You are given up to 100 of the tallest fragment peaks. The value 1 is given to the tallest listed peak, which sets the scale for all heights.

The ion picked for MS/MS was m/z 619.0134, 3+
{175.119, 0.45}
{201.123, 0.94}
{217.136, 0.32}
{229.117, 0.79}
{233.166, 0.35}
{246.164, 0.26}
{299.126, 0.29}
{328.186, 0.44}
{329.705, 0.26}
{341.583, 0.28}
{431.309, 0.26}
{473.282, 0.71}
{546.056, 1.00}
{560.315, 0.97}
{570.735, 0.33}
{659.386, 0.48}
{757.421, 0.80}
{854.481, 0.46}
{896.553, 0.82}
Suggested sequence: DIVLTQSPASLAVSLGQR (moderate); or DIVLAQSPASLTVSLGQR (very low)
The fragments do not clearly separate these candidates.
Fragment ions (best match): 175.119: y1; 201.123: a2; 229.117: b2; 328.186: b3; 473.282: y4; 560.315: y5; 659.386: y6; 757.421: b7

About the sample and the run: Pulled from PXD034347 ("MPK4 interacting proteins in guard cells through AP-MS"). Species: Arabidopsis thaliana. Recorded for this sample: treatment: bait: anti-FLAG immunoprecipitation; extract: anti-FLAG immunoprecipitate. Proteolysis: trypsin. Acquired on Q Exactive with HCD.